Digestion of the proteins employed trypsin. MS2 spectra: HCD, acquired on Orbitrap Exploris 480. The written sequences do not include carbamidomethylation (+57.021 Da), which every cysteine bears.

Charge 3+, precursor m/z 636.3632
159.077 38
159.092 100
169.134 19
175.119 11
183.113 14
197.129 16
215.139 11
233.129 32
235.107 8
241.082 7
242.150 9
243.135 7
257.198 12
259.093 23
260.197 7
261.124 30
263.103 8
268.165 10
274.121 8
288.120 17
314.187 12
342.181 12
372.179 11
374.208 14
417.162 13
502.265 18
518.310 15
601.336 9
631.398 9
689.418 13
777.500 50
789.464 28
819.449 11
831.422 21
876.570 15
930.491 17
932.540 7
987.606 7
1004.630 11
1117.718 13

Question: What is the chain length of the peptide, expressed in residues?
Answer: 17 residues long.

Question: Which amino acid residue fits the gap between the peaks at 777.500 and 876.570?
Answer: Taking the difference yields 99.070, in agreement with valine (V), residue mass 99.068.

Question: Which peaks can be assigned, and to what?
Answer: 159.077 [b2]; 260.197 [y2]; 288.120 [b3]; 372.179 [EEL internal]; 374.208 [LPY internal]; 417.162 [b4]; 502.265 [PYLQ internal]; 518.310 [PLHAV internal]; 601.336 [PYLQV internal]; 631.398 [PLHAVI internal]; 689.418 [y12++]; 777.500 [y7]; 876.570 [y8]; 987.606 [y9-NH3]; 1004.630 [y9]; 1117.718 [y10]

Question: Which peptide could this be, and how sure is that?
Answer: SAEELPYLQVPLHAVIK
Confidence: probable, 90%